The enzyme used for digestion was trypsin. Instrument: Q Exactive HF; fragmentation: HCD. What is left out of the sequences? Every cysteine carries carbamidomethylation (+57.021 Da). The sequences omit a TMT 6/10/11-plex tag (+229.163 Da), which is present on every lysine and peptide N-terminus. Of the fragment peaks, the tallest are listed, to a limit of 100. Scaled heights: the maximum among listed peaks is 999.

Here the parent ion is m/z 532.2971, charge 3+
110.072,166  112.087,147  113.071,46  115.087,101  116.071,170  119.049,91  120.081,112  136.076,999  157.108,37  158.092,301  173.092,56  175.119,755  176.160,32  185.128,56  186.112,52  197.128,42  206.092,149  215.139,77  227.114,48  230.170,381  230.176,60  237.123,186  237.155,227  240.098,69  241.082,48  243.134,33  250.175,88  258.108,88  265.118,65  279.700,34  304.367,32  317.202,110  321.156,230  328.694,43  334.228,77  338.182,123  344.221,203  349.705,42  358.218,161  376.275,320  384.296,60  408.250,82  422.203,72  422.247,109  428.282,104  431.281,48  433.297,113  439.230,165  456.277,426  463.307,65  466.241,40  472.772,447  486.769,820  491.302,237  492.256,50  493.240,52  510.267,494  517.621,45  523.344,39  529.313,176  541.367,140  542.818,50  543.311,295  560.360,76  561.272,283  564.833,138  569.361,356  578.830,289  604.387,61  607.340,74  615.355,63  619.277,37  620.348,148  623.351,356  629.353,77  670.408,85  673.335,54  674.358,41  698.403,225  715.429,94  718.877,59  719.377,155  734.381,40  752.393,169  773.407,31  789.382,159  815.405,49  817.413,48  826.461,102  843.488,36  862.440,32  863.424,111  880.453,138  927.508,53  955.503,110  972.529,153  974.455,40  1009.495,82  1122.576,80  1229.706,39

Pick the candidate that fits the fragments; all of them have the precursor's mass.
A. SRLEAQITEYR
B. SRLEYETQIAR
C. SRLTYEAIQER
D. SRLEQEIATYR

Option: D; peptide: SRLEQEIATYR.

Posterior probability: 99%
Peak identities: y1 175.119, y2 338.182, y3 439.230, y4 510.267, y5 623.351, y6 752.393, y7 880.453, y8 1009.495, y9 1122.576, b1 317.202, b2(2+) 237.155, b4 715.429, b4(2+) 358.218, b5 843.488, b5(2+) 422.247, b6 972.529, b6(2+) 486.769, b7(2+) 543.311, b8(2+) 578.830, b9(2+) 629.353, y1-H2O 157.108, y1-NH3 158.092, y2-NH3 321.156, y3-NH3 422.203, y4-H2O 492.256, y4-NH3 493.240, y6-H2O 734.381, y7-H2O 862.440, y7-NH3 863.424, b2-NH3 456.277, b3-NH3 569.361, b4-NH3 698.403, b4-NH3(2+) 349.705, b5-NH3 826.461, b6-NH3 955.503, b9-H2O(2+) 620.348, int AT 173.092, int IA 185.128, int LE-CO 215.139, int TY-CO 237.123, int EQ-H2O 240.098, int LE 243.134, int EQ 258.108, int TY 265.118, R-NH3 immonium 112.087, Y immonium 136.076, cleaved tag 230.170